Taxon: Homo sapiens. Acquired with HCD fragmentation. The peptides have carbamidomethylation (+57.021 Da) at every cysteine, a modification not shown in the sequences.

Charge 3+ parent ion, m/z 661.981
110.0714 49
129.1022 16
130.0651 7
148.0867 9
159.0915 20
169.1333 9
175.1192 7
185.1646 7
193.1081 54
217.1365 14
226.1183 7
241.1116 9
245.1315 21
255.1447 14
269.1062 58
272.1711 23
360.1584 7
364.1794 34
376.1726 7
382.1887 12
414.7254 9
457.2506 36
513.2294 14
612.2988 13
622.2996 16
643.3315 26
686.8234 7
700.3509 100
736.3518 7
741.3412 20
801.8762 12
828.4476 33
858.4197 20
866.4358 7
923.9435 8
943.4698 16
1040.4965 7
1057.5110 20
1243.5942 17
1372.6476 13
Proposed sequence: HMLMVEWNDKGWGQPR [confident]
Elemental formula: C88H130N26O23S2; Calculated mass: 1982.9244 Da; Protein: Branched-chain-amino-acid aminotransferase, mitochondrial (BCAT2, O15382); Residues the ladder does not order: G13-Q14
Peak labels:
110.0714 immonium H
159.0915 immonium W
175.1192 y1
217.1365 internal-ML-CO
226.1183 internal-QP
241.1116 a2
245.1315 internal-ML
255.1447 y2-NH3
269.1062 b2
272.1711 y2
360.1584 internal-MVE
364.1794 b3-H2O
376.1726 internal-MLM
382.1887 b3
414.7254 y7^2
457.2506 y4
513.2294 b4
612.2988 b5
622.2996 y10^2
643.3315 y5
686.8234 y11^2
700.3509 y6
736.3518 y12^2
741.3412 b6
801.8762 y13^2
828.4476 y7
858.4197 y14^2
923.9435 y15^2
943.4698 y8
1040.4965 y9-NH3
1057.5110 y9
1243.5942 y10
1372.6476 y11